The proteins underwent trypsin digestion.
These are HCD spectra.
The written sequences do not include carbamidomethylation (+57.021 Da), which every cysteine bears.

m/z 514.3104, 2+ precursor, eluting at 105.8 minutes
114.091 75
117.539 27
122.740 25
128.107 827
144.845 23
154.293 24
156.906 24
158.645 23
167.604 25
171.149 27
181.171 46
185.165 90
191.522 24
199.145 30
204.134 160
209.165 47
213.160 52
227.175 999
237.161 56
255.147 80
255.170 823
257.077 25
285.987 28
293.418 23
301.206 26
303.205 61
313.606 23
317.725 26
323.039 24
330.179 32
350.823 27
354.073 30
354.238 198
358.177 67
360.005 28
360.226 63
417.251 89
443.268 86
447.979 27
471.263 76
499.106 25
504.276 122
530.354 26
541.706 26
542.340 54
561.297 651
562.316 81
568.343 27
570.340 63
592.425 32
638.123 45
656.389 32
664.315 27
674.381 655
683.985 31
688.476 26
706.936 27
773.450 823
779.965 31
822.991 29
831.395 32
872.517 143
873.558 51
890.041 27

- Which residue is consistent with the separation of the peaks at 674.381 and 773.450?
  A residue mass of 99.068, that of valine (V), matches the observed gap of 99.069.

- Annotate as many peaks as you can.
  204.134 (y(2)); 303.205 (y(3)); 360.226 (y(4)); 504.276 (y(6)); 561.297 (y(7)); 674.381 (y(8)); 773.450 (y(9)); 872.517 (y(10)); 255.170 (b(2)); 354.238 (b(3)); 237.161 (b(2)-H2O); 128.107 (a(1)); 227.175 (a(2)); 171.149 (internal VV-CO); 185.165 (internal VL-CO); 199.145 (internal VV); 213.160 (internal VL)

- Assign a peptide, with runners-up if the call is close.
  * (+42.01)-LVVLGSGGVGK: high

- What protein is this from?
  Ras-related protein Rap-1A (RAP1A, P62834), residues 6 to 16 (shared; other genes: 1).

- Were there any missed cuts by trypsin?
  Zero missed sites.